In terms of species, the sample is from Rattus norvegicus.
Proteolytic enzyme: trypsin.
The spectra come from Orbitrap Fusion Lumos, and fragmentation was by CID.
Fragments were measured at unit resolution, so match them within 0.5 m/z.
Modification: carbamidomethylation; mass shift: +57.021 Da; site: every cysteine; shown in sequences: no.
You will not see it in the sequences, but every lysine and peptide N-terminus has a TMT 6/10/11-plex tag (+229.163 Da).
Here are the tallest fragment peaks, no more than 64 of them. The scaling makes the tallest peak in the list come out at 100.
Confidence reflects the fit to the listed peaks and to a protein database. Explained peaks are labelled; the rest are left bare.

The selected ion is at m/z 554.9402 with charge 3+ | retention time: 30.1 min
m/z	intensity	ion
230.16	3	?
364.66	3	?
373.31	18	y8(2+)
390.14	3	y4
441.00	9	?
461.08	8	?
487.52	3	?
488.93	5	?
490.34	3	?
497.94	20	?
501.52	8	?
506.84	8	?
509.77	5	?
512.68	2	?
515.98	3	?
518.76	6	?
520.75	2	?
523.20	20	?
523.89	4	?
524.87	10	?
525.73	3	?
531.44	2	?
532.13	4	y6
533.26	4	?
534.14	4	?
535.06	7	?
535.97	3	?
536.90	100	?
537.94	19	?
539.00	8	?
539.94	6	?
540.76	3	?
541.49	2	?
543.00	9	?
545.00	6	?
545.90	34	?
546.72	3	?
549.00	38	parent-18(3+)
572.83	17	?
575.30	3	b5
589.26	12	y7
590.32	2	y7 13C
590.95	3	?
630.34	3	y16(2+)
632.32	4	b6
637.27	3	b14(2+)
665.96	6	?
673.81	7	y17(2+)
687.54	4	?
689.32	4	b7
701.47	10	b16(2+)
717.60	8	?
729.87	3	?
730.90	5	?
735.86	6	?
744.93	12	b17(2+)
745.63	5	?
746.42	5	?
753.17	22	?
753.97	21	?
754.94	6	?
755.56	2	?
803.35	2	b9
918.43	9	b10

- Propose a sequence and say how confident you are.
  SSGGGGGGGDRGAAGASR
ID confidence: 0.99

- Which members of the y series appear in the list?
  y4, y6, y7, y8, y16 and y17.

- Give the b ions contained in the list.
  b5, b6, b7, b9, b10, b14, b16 and b17.